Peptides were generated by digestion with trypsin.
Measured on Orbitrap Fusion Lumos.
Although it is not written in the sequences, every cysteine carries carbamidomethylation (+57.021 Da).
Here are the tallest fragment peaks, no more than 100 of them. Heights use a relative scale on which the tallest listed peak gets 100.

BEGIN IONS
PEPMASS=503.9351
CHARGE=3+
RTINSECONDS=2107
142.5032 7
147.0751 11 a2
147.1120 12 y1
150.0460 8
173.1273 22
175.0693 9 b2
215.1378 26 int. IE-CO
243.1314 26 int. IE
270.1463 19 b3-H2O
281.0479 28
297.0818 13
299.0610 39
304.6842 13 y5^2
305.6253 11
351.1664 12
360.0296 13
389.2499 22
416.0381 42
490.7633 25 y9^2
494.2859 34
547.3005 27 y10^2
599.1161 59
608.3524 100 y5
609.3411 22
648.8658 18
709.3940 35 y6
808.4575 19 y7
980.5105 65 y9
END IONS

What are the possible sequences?
SSIELGDVTPHNIK (confidence 99%)

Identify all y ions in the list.
y1, y5, y6, y7, y9 and y10.

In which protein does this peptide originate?
Probable N-acetyltransferase san (san, Q9NHD5), residues 4 to 17.

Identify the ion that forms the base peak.
At m/z 608.3524 the ion is y5, which denotes the last 5 residues (PHNIK), charge 1+.